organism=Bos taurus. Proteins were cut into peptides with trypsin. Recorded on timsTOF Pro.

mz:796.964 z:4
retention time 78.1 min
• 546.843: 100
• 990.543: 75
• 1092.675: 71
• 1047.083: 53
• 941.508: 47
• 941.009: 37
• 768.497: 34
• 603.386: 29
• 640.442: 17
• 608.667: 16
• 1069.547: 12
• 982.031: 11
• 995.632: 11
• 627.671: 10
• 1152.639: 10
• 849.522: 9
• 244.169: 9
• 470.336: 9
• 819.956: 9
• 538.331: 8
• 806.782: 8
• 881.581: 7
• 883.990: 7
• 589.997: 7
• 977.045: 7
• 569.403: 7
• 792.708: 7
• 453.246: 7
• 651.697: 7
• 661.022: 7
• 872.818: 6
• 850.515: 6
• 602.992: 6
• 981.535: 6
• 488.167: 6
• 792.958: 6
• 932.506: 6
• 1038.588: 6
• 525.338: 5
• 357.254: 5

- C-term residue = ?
  K (lysine).

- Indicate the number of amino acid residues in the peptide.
  The peptide is 30 residues long.

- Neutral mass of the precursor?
  3183.827 Da, found by subtracting 1.00728 from the m/z and multiplying the difference by 4.

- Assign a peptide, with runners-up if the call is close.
  1. NDEELNKLLGKVTIAQGGVLPNIQAVLLPK	0.99

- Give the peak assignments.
  244.17 = y2, 357.25 = y3, 453.25 = int. PNIQ, 470.34 = y4, 488.17 = b4, 538.33 = y10-NH3++, 546.84 = y10++, 569.40 = y5, 603.39 = y11++, 608.67 = b17+++, 627.67 = b18+++, 640.44 = y6, 768.50 = y7, 792.71 = precursor-NH3++++, 792.96 = precursor-NH3++++ iso1, 819.96 = b15++, 872.82 = b25+++, 881.58 = y8, 883.99 = b16++, 932.51 = b18-NH3++, 941.01 = b18++, 941.51 = b18++ iso1, 981.54 = b19-H2O++, 982.03 = b19-NH3++, 990.54 = b19++, 995.63 = y9, 1038.59 = b20-NH3++, 1047.08 = b20++, 1069.55 = b9, 1092.68 = y10, 1152.64 = b22++

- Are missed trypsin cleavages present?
  Missed sites: 2, after K7 and K11.

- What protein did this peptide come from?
  Histone H2A.J (H2AJ, Q3ZBX9), residues 90 to 119 (other genes whose proteins hold it: 5).

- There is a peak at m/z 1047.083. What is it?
  mz=1047.083; ion=b20++; description=the first 20 residues (NDEELNKLLGKVTIAQGGVL), charge 2+

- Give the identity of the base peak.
  Ion y10++ is the peak at m/z 546.843: the last 10 residues (PNIQAVLLPK), charge 2+.